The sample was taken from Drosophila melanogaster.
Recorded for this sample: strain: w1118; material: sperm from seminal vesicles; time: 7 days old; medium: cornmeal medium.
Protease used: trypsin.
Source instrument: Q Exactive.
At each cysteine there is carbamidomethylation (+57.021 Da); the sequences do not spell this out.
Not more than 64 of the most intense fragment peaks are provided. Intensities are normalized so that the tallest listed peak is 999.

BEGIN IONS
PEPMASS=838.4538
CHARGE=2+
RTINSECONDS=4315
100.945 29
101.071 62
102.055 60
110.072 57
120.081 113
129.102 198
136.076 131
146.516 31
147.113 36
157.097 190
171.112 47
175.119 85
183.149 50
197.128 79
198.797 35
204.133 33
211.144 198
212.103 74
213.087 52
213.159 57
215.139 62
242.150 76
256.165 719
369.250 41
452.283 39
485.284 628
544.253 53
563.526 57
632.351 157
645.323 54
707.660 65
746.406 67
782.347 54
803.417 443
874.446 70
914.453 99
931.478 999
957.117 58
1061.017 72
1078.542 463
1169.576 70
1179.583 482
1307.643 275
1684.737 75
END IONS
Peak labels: 175.12 = y1, 485.28 = y4, 632.35 = y5, 803.42 = y7, 874.45 = y8, 931.48 = y9, 1078.54 = y10, 1179.58 = y11, 1307.64 = y12, 157.10 = b2, 256.17 = b3, 369.25 = b4, 914.45 = y9-NH3, 645.32 = y12-H2O++, 129.10 = a2, 197.13 = internal PV, 213.16 = internal VL, 242.15 = internal LQ, 101.07 = immonium Q, 120.08 = immonium F
Likeliest peptide: GVVLQTFGAGNFPVNR [90%]
Formula: C76H118N22O21
Precursor mass error: +5.3 ppm
Explained intensity: 78%
Backbone bonds with an ion: 11 of 15
Protein match: asparaginase (Dmel\CG8526, Q9VH61)
Residues: 268-283
Neutral mass: 1674.893 Da
Residues whose order the peaks leave open: G1-V2, G10-N11, P13-N15